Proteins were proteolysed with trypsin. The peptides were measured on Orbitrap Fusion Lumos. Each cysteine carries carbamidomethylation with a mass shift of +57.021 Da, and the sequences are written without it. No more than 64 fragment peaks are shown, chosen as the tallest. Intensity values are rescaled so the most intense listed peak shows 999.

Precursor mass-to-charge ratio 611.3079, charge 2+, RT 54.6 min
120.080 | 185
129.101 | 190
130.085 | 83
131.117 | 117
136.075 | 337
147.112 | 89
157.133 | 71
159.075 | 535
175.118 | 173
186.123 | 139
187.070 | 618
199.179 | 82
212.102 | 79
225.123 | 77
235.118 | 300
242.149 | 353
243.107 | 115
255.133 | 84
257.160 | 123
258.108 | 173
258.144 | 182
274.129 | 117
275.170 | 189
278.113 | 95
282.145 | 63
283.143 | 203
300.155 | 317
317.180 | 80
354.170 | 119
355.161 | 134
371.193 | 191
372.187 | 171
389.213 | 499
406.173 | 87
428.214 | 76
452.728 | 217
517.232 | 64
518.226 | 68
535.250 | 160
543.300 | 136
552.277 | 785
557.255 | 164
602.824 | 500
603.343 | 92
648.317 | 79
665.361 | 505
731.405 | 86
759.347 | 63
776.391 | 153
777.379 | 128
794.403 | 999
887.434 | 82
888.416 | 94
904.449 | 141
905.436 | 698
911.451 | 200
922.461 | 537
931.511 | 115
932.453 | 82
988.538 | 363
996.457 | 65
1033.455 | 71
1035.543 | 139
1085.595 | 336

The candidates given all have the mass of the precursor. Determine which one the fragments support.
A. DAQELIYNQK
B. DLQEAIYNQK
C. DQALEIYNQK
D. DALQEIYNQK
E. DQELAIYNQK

Candidate D, DALQEIYNQK. Matched b and y ion counts: 8 for A, 6 for B, 8 for C, 12 for D and 6 for E.

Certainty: secure
Interpreted peaks: 794.403 [y6]; 552.277 [y4]; 905.436 [y7-NH3]; 187.070 [b2]; 922.461 [y7]; 159.075 [a2]; 665.361 [y5]; 389.213 [y3]; 242.149 [int LQ]; 136.075 [imm(Y)]; 300.155 [b3]; 452.728 [y7-H2O²⁺]; 371.193 [int LQE]; 129.101 [y1-H2O]; 275.170 [y2]; 258.144 [y2-NH3]; 258.108 [int QE]; 372.187 [y3-NH3]; 557.255 [b5]; 535.250 [y4-NH3]; 776.391 [y6-H2O]; 904.449 [y7-H2O]; 1035.543 [y8]; 777.379 [y6-NH3]; 257.160 [y2-H2O]; 243.107 [int NQ]; 278.113 [int YN]; 147.112 [y1]; 406.173 [int YNQ]; 130.085 [y1-NH3]; 428.214 [b4]; 282.145 [b3-H2O]